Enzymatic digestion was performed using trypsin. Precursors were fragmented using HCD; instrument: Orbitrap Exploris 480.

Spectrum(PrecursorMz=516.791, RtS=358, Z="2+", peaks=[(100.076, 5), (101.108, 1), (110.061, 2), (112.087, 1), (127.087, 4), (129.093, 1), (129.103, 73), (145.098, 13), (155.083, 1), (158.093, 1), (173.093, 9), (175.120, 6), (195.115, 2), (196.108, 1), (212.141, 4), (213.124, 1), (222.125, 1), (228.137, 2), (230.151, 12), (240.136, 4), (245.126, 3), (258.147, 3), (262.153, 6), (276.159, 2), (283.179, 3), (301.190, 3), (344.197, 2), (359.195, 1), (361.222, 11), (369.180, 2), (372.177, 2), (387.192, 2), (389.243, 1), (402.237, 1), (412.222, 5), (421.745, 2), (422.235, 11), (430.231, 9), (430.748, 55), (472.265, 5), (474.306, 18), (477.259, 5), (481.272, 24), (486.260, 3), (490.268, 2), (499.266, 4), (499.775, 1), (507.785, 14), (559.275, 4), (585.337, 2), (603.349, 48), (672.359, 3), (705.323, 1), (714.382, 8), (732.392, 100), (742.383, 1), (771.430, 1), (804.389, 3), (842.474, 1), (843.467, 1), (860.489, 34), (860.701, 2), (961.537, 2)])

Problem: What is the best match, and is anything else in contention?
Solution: ATKEEIVSR, 0.99

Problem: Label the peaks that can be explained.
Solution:
175.120 → y1
262.153 → y2
361.222 → y3
474.306 → y4
603.349 → y5
732.392 → y6
860.489 → y7
430.748 → y7²⁺
961.537 → y8
481.272 → y8²⁺
173.093 → b2
301.190 → b3
430.231 → b4
559.275 → b5
672.359 → b6
771.430 → b7
158.093 → y1-NH3
245.126 → y2-NH3
344.197 → y3-NH3
585.337 → y5-H2O
714.382 → y6-H2O
842.474 → y7-H2O
843.467 → y7-NH3
421.745 → y7-H2O²⁺
422.235 → y7-NH3²⁺
472.265 → y8-H2O²⁺
155.083 → b2-H2O
283.179 → b3-H2O
412.222 → b4-H2O
145.098 → a2
402.237 → a4
507.785 → precursor-H2O²⁺
212.141 → int. TK-H2O
230.151 → int. TK
240.136 → int. KE-H2O
258.147 → int. KE
359.195 → int. TKE
369.180 → int. KEE-H2O
372.177 → int. EEI
387.192 → int. KEE
101.108 → K immonium
112.087 → R-NH3 immonium

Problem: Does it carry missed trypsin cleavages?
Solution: The count is 1, after K3.

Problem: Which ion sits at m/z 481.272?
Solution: The signal at m/z 481.272 is annotated y8²⁺: the last 8 residues (TKEEIVSR), charge 2+.